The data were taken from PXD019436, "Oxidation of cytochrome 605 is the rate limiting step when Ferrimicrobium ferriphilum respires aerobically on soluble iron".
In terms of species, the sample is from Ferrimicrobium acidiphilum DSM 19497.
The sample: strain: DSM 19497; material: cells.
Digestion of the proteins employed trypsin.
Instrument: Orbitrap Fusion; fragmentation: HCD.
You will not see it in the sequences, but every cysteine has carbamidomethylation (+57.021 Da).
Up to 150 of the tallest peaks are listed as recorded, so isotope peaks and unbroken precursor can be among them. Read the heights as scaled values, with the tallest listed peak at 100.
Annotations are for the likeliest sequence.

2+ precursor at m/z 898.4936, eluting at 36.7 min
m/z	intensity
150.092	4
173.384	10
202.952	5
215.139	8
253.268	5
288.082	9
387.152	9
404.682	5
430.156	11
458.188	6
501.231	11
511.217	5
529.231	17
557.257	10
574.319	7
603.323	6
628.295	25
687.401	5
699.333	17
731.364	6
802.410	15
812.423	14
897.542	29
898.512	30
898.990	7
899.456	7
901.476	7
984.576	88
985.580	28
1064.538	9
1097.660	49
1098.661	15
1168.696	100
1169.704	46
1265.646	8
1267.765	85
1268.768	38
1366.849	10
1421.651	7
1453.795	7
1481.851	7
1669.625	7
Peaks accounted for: y12 = 1168.70, y10 = 984.58, y13 = 1267.77, y11 = 1097.66, y12 M+1 = 1169.70, y13 M+1 = 1268.77, y10 M+1 = 985.58, b7 = 628.30, b6 = 529.23, b8 = 699.33, y11 M+1 = 1098.66, b9 = 812.42, b5 = 430.16, a6 = 501.23, y14 = 1366.85, int(N[+0.9840]GDV) = 387.15, int(N[+0.9840]GD) = 288.08, y6 = 574.32, y15 = 1481.85, b6-H2O = 511.22, y7 = 687.40
Peptide call: AAN[+0.9840]GDVVAISPIIAGEAVK
Confidence: 0.85
Modified residues: deamidation on N3 | Precursor error: -0.0 ppm | Intensity explained: 75% | Backbone bonds with an ion: 8 of 18 | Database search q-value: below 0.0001 | Source protein: 2-phospho-L-lactate transferase (cofD, A0A0D8FXU7) | Protein's organism: Ferrimicrobium acidiphilum | Observed mass: 1794.973 Da